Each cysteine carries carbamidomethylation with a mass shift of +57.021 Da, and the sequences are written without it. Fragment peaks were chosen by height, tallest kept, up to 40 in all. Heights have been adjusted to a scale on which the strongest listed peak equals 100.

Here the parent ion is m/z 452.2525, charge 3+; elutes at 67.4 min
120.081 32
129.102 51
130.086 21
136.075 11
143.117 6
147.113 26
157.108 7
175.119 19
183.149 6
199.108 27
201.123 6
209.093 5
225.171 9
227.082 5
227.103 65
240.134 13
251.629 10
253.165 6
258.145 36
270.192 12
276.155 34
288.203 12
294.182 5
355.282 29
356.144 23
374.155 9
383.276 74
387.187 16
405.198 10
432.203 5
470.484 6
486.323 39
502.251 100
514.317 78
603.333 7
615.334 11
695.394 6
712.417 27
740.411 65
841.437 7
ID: RLLMPEIPEEK
How sure: firm
Modifications: none
Explained intensity: 82%
Observed mass: 1353.736 Da
Residues the ladder does not order: R1-L2, P5-E6
Marked peaks:
ion	m/z
y1	147.113
y2	276.155
y3	405.198
y4	502.251
y4^2	251.629
y5	615.334
y7	841.437
b2	270.192
b3	383.276
b4	514.317
b6	740.411
y1-H2O	129.102
y1-NH3	130.086
y2-H2O	258.145
y3-H2O	387.187
b2-NH3	253.165
a3	355.282
a4	486.323
a6	712.417
internal-PE-CO	199.108
internal-PE-H2O	209.093
internal-PE	227.103
internal-PEE	356.144

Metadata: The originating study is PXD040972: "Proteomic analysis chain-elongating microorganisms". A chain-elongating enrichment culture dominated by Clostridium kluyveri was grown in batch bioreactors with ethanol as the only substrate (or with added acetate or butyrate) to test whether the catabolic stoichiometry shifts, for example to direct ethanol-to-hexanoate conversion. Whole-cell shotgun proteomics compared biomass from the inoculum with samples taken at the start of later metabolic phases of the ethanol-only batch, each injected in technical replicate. The digest was prepared with trypsin. The peptide ions were fragmented by HCD; the mass spectrometer was Q Exactive.